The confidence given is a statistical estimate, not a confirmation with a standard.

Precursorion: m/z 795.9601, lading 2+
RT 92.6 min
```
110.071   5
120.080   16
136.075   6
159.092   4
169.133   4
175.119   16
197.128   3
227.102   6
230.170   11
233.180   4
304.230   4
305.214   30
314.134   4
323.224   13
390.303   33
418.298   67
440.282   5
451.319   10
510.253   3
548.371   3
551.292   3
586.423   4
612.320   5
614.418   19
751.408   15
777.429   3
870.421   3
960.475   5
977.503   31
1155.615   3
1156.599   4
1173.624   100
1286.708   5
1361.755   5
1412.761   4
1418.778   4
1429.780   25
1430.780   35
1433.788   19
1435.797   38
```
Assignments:
m/z 1173.624: y11
m/z 418.298: b1
m/z 390.303: a1
m/z 977.503: y9
m/z 305.214: cleaved tag
m/z 614.418: b3
m/z 120.080: Imm-F
m/z 175.119: y1
m/z 751.408: y7
m/z 227.102: internal-PE
m/z 960.475: y9-NH3
m/z 314.134: internal-PES
m/z 586.423: a3
m/z 169.133: internal-PV-CO
m/z 1156.599: y11-NH3
m/z 551.292: y5
m/z 510.253: internal-PVPES
m/z 1155.615: y11-H2O
m/z 197.128: internal-PV
Rank 1: [TMTpro]-LPVPESITGFAR
Certainty: fairly confident, 90%
Other contenders: -
Modified residues: a TMTpro tag on the N-terminus | Mass error: -2.8 ppm | Cleavages seen: 5 of 11 | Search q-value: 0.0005 | Protein: CDGSH iron-sulfur domain-containing protein 2 (CISD2, Q8N5K1) | Position in protein: 21-32 | Residues whose order the peaks leave open: P2-V3, P4-E5, S6-I7, T8-A11

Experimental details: In terms of species, the sample is from Homo sapiens. The peptides come from proteins digested with trypsin. MS/MS on Orbitrap Exploris 480, fragmentation by HCD.